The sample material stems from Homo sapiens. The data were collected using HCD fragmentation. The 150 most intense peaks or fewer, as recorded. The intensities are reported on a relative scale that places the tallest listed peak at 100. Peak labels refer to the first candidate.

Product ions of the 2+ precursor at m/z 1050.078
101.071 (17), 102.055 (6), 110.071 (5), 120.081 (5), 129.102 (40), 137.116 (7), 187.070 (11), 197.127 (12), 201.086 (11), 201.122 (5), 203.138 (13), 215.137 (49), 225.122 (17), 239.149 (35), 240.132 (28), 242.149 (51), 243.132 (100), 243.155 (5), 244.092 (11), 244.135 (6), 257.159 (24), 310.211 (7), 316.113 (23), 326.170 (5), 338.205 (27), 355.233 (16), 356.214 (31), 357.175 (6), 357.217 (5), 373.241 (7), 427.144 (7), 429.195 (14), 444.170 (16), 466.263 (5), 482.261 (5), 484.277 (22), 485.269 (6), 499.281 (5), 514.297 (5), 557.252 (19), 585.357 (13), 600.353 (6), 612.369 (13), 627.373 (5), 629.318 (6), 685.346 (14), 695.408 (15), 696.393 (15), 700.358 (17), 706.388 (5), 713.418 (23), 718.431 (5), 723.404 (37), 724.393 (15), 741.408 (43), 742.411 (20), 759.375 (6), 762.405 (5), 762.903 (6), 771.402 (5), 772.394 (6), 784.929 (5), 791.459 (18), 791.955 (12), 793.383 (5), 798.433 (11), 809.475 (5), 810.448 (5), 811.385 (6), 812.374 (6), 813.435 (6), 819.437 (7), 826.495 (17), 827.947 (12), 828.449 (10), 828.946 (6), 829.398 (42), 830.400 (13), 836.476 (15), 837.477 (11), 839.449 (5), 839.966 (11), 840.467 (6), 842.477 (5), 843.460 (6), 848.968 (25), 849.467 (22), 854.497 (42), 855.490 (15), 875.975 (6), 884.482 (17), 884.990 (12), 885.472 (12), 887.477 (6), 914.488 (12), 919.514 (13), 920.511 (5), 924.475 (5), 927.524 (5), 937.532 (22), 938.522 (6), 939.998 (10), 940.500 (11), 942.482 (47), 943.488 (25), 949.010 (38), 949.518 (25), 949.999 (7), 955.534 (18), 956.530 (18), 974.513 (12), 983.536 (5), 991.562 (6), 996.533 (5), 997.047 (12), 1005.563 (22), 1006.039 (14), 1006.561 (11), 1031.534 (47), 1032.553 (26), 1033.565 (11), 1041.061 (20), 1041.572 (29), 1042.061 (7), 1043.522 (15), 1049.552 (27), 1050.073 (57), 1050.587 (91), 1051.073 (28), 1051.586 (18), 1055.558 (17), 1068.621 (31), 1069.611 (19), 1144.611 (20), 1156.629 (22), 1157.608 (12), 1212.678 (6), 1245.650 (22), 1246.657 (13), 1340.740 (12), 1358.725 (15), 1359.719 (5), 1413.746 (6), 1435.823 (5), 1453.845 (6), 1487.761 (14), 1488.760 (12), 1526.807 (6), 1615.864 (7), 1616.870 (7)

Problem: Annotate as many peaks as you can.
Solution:
b_2: 243.132
p^2+: 1050.073
internal IQ: 242.149
a_2: 215.137
y_10: 1031.534
b_6: 741.408
b_7: 854.497
b_17^2+: 949.010
b_6-H2O: 723.404
b_3: 356.214
b_9: 1068.621
p-NH3^2+: 1041.572
b_3-H2O: 338.205
b_17^2+ isotope: 949.518
b_15^2+: 848.968
internal QK: 257.159
internal DAE: 316.113
a_6: 713.418
b_4: 484.277
b_15^2+ isotope: 849.467
y_12: 1245.650
b_8-H2O: 937.532
b_18^2+: 1005.563
b_6 isotope: 742.411
p-H2O^2+: 1041.061
y_11: 1144.611
b_8 isotope: 956.530
b_14^2+: 791.459
b_8: 955.534
b_2-H2O: 225.122
a_7: 826.495
Q immonium: 101.071
b_16^2+: 884.482
internal QDAE: 444.170
internal LIQ: 355.233
b_7-H2O: 836.476
y_13: 1358.725
b_6-NH3: 724.393
internal DAEI: 429.195
y_14: 1487.761
b_5: 612.369
y_12 isotope: 1246.657
y_2: 203.138
b_14^2+ isotope: 791.955
b_18-NH3^2+: 997.047
y_14 isotope: 1488.760
y_9: 974.513
b_16^2+ isotope: 884.990
y_13-H2O: 1340.740
internal DA: 187.070
b_15-H2O^2+: 839.966
internal AE: 201.086
b_17-H2O^2+ isotope: 940.500
internal QD: 244.092
b_7-H2O isotope: 837.477
b_17-H2O^2+: 939.998
y_15 isotope: 1616.870
y_15: 1615.864
b_13: 1453.845
internal LQD: 357.175
y_8: 887.477
internal KLQD: 485.269
y_7: 759.375
b_2 isotope: 244.135
a_1: 102.055
b_11: 1212.678
b_8-NH3: 938.522
b_15-H2O^2+ isotope: 840.467
b_16-NH3^2+: 875.975
internal IQKE: 499.281
b_18-H2O^2+: 996.533
b_3 isotope: 357.217
b_4-H2O: 466.263
b_13-H2O^2+: 718.431
y_13 isotope: 1359.719
b_13-H2O: 1435.823

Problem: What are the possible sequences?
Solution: ELIQKELTIGSKLQDAEIA, 0.99